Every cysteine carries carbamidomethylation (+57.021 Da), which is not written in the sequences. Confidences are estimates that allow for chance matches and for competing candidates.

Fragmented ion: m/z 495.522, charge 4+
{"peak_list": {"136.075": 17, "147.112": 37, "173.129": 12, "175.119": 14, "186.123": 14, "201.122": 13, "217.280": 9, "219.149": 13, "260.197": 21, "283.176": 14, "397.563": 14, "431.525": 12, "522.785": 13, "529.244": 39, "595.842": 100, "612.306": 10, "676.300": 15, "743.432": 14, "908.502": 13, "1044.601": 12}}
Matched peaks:
y1	147.112
y2	260.197
y7	908.502
y10++	595.842
y10+++	397.563
b5	529.244
int. GK	186.123
int. PGK	283.176
imm. Y	136.075
Best match: IM(+15.99)GPNFIPGKKEDLYLK (strong)
Modifications: oxidation on M2
Formula: C92H147N21O25S
Theoretical neutral mass: 1978.0598 Da
Intensity explained: 66%
Backbone bonds with an ion: 5 of 16
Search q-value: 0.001
Protein: Tr-type G domain-containing protein (TRIADDRAFT_37398, B3RSP1)
Position in protein: 399-415
Precursor neutral mass: 1978.059 Da
Residues whose order the peaks leave open: I1-N5, F6-I7, P8-K10, K11-Y15

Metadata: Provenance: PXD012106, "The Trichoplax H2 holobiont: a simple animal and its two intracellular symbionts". In terms of species, the sample is from Trichoplax sp. H2. Conditions of this sample: material: whole animals. Digest: trypsin. Fragmentation: HCD; instrument: Q Exactive.